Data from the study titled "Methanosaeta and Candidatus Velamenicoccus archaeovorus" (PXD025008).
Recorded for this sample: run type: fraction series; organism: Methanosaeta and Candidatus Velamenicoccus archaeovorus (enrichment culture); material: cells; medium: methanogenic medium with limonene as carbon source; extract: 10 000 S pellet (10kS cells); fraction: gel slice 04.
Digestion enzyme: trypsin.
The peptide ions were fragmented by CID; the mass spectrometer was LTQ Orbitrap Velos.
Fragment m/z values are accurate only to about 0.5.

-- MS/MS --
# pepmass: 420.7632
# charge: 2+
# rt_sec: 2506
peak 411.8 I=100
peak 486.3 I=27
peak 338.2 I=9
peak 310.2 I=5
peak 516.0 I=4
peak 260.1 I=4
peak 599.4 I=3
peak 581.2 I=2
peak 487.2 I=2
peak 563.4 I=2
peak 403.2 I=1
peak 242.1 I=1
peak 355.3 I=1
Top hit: QLIPELK
Est. probability: 98%
PTMs: none
Monoisotopic mass: 839.5117 Da
Intensity explained: 90%
Neutral mass: 839.512 Da
Annotated peaks: y2 +LK 260.1 | y4 +PE 486.3 | y5 +I 599.4 | b3-NH3 338.2 | parent-H2O++ 411.8 | y4 isotope 487.2